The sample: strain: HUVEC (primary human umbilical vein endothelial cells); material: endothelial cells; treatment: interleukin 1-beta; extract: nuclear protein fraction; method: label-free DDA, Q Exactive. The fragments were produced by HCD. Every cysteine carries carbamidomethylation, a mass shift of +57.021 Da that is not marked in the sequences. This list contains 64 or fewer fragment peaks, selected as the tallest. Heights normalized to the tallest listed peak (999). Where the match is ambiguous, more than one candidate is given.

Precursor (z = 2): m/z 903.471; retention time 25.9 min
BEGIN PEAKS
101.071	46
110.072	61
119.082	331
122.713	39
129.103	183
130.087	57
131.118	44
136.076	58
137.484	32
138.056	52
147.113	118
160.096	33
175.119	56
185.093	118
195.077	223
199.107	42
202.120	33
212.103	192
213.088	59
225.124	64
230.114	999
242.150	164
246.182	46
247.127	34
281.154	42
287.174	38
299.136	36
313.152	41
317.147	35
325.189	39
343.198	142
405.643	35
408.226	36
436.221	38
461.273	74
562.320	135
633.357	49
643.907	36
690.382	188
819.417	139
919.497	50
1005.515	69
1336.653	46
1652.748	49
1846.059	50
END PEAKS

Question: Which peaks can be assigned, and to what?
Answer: 147.113 y(1), 246.182 y(2), 461.273 y(5), 562.320 y(6), 633.357 y(7), 690.382 y(8), 819.417 y(9), 1005.515 y(11), 230.114 b(2), 343.198 b(3), 129.103 y(1)-H2O, 130.087 y(1)-NH3, 212.103 b(2)-H2O, 213.088 b(2)-NH3, 325.189 b(3)-H2O, 202.120 a(2), 242.150 int QL, 299.136 int TQS-H2O, 317.147 int TQS, 101.071 imm(Q)

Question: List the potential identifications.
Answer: TQLQTTQSVEGATGSAVK
Conf.: 99%

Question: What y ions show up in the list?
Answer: y1, y2, y5, y6, y7, y8, y9 and y11.

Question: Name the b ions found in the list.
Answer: b2 and b3.

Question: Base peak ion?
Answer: mz=230.114; ion=b(2); description=the first 2 residues (TQ), charge 1+

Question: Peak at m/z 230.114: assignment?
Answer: The peak at m/z 230.114 is the ion b(2), which here means the first 2 residues (TQ), charge 1+.